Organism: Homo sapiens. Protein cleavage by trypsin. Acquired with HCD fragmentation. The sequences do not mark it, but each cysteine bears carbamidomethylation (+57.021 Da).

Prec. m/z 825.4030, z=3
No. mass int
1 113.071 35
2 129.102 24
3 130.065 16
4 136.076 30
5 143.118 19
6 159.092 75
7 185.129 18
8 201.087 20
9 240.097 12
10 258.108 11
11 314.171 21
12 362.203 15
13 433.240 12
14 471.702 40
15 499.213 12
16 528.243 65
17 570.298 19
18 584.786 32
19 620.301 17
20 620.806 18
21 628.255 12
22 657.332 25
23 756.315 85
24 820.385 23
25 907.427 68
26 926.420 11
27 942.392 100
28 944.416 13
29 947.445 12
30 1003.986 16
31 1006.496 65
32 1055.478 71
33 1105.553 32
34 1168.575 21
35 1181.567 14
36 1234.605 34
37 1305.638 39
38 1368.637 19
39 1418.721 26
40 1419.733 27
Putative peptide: [Acetyl]-AVDGDEQWILAEVVSYSHATNK (prob. 90%)
Modifications: acetylation on the N-terminus; Elemental formula: C109H164N28O38; Precursor mass error: +4.5 ppm; Share of listed intensity explained: 45%; Cleavages seen: 11 of 21; Source protein: SAGA-associated factor 29 (SGF29, Q96ES7); Location: 168-189; Protein's organism: Homo sapiens
Assigned peaks: 129.102 [y1-H2O]; 136.076 [imm(Y)]; 159.092 [imm(W)]; 185.129 [a2]; 314.171 [int(LAE)]; 362.203 [y3]; 433.240 [y4]; 570.298 [y5]; 657.332 [y6]; 820.385 [y7]; 907.427 [y8]; 1006.496 [y9]; 1105.553 [y10]; 1234.605 [y11]; 1305.638 [y12]; 1418.721 [y13]; 1419.733 [y13 13C]